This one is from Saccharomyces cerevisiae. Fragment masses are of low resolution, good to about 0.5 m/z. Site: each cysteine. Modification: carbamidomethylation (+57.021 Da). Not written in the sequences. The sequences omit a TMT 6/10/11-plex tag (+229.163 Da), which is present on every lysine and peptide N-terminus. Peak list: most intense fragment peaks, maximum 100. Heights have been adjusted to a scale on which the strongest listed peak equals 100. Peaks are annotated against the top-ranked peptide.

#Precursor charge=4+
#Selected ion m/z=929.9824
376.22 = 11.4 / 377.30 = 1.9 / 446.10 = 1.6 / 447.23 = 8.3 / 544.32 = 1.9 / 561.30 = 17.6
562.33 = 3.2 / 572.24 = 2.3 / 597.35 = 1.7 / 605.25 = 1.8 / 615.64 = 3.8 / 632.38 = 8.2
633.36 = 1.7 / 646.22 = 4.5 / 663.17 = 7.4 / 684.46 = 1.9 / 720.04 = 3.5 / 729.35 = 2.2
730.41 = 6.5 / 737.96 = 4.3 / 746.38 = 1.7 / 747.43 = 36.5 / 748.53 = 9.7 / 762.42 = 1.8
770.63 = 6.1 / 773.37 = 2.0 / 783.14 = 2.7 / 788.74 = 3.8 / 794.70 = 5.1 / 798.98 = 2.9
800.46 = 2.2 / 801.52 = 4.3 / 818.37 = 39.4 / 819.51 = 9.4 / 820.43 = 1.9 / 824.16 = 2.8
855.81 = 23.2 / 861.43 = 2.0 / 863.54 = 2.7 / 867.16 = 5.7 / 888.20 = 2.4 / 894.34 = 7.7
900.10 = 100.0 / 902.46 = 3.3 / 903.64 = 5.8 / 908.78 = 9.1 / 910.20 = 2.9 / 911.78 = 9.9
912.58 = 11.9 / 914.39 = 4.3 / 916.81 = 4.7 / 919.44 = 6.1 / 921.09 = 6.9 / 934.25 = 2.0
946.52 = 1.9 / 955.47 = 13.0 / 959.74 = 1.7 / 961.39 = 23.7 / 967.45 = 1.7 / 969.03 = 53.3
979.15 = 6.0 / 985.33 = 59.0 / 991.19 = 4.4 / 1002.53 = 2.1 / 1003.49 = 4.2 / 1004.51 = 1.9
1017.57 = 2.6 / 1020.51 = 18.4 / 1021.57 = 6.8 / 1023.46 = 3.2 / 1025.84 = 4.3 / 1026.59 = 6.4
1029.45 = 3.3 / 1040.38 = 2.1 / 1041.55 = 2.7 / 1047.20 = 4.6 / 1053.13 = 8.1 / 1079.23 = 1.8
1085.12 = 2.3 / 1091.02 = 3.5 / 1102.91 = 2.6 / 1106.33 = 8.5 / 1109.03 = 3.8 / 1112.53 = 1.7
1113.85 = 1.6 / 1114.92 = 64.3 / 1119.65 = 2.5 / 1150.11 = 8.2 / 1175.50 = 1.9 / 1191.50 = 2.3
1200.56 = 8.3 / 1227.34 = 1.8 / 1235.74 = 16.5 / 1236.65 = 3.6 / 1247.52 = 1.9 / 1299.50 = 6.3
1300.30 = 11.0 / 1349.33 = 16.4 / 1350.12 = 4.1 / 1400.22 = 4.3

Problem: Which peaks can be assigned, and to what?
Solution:
b13++	969.03
y6	818.37
y5	747.43
b11++	855.81
y8	1020.51
y3	561.30
b18++	1235.74
b20++	1349.33
y1	376.22
b12++	911.78
y5 iso1	748.53
y6 iso1	819.51
b15++	1106.33
b17++	1200.56
y2	447.23
y4	632.38
y8 iso1	1021.57
y8-NH3	1003.49
y7-NH3	902.46
b5	1023.46
y3 iso1	562.33
y9	1119.65
y6-H2O	800.46
y5-H2O	729.35
y8-H2O	1002.53
y8-NH3 iso1	1004.51
y1 iso1	377.30
y4 iso1	633.36

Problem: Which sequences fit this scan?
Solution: YADKSWDNTGLLIDCSTAQVTTADANAK
Probability correct: 0.99
Lower-ranked matches: nothing close